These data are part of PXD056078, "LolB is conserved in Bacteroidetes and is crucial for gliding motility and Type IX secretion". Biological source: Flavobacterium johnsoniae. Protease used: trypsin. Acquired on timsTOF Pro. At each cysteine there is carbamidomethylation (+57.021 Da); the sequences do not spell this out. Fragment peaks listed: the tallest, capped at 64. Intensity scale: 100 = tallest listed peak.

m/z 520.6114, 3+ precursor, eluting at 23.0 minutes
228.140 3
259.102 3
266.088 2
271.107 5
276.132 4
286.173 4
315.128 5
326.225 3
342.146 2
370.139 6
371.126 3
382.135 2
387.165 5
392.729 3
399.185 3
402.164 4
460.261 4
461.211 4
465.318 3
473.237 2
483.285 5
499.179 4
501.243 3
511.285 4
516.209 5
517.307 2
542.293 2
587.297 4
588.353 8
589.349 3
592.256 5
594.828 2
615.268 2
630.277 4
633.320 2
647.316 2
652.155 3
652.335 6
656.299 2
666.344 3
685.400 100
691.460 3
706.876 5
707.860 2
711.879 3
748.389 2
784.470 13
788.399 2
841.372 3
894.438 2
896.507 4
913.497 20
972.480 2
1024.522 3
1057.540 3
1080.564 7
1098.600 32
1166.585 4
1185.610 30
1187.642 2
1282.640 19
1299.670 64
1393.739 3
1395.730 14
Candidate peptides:
#1 FLNSGQEVPKDAVR: 99%
Molecular formula: C68H110N20O22
Monoisotopic mass: 1558.8104 Da
Mass error: +1.3 ppm
Stretches of unproven order: G5-Q6, K10-R14
Labelled peaks: 259.102 (internal NSG), 315.128 (internal GQE), 387.165 (internal NSGQ), 402.164 (internal SGQE), 501.243 (b5-H2O), 511.285 (internal PKDAV), 588.353 (y5), 630.277 (b6-NH3), 647.316 (b6), 685.400 (y6), 706.876 (y13^2), 784.470 (y7), 913.497 (y8), 972.480 (b9), 1024.522 (y9-NH3), 1080.564 (y10-H2O), 1098.600 (y10), 1185.610 (y11), 1282.640 (y12-NH3), 1299.670 (y12), 1395.730 (y13-NH3)